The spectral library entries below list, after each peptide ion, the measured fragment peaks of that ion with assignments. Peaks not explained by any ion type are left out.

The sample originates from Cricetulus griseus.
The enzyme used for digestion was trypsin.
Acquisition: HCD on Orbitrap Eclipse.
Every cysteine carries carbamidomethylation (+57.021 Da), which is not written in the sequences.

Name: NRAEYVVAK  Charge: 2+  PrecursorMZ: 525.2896
129.102 = 100.0% (y1-H2O)
130.086 = 28.2% (y1-NH3)
136.076 = 22.9% (imm Y)
147.113 = 52.5% (y1)
200.139 = 11.6% (y2-H2O)
218.150 = 38.8% (y2)
317.218 = 11.7% (y3)
408.205 = 7.8% (b7-NH3 2+)
471.233 = 6.1% (b4)
516.769 = 18.6% (precursor-NH3 2+)
517.270 = 20.0% (precursor-NH3 2+ iso1)
634.296 = 16.5% (b5)
733.359 = 48.1% (b6)
832.429 = 48.6% (b7)
875.476 = 11.5% (a8)
903.471 = 25.4% (b8)
Certainty: very high, 99%

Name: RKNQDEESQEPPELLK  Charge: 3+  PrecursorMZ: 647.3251
216.097 = 9.4% (int(SQ))
260.196 = 5.1% (y2)
321.666 = 6.9% (b5 2+)
324.153 = 8.3% (int(EPP))
340.188 = 4.9% (int(PEL))
348.717 = 24.8% (y6 2+)
373.279 = 3.5% (y3)
377.183 = 3.9% (b6-H2O 2+)
377.679 = 3.3% (b6-NH3 2+)
386.190 = 4.7% (b6 2+)
441.702 = 4.3% (b7-H2O 2+)
450.715 = 11.3% (b7 2+)
468.259 = 4.7% (y8-H2O 2+)
485.220 = 8.1% (b8-H2O 2+)
485.715 = 4.0% (b8-NH3 2+)
494.230 = 11.1% (b8 2+)
549.247 = 8.3% (b9-H2O 2+)
550.320 = 6.5% (int(PPELL))
558.258 = 13.0% (b9 2+)
599.377 = 12.5% (y5)
613.765 = 4.6% (b10-H2O 2+)
614.259 = 9.3% (b10-NH3 2+)
622.778 = 20.6% (b10 2+)
641.321 = 5.1% (precursor-H2O 3+)
641.655 = 13.3% (precursor-NH3 3+)
642.329 = 19.6% (b5)
671.300 = 3.3% (b11 2+)
678.412 = 4.4% (y6-H2O)
696.427 = 100.0% (y6)
771.367 = 9.0% (b6)
784.358 = 4.0% (b13 2+)
807.463 = 10.8% (y7-H2O)
825.475 = 16.5% (y7)
840.888 = 5.4% (b14 2+)
900.413 = 18.2% (b7)
936.487 = 7.0% (y8-NH3)
969.437 = 4.6% (b8-H2O)
987.454 = 10.1% (b8)
1040.564 = 11.1% (y9)
1244.534 = 13.4% (b10)
Certainty: very high, 99%

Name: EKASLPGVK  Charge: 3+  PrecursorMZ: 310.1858
102.055 = 12.0% (a1)
129.102 = 71.4% (y1-H2O)
130.086 = 22.5% (y1-NH3)
147.113 = 54.7% (y1)
200.631 = 100.0% (y4 2+)
240.135 = 14.2% (b2-H2O)
246.181 = 12.5% (y2)
254.149 = 24.1% (int(PGV))
258.143 = 11.2% (b2)
303.203 = 36.3% (y3)
398.202 = 29.6% (b4-H2O)
400.255 = 87.0% (y4)
416.214 = 15.6% (b4)
Certainty: very high, 99%

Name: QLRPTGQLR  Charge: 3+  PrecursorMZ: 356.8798
175.118 = 33.5% (y1)
288.204 = 19.5% (y2)
336.198 = 6.0% (y6 2+)
350.876 = 100.0% (precursor-H2O 3+)
381.224 = 36.5% (b3-NH3)
399.234 = 8.2% (y3-NH3)
414.245 = 10.2% (y7 2+)
416.260 = 5.9% (y3)
470.786 = 13.6% (y8 2+)
473.281 = 14.0% (y4)
636.339 = 4.6% (b6-NH3)
Certainty: very high, 99%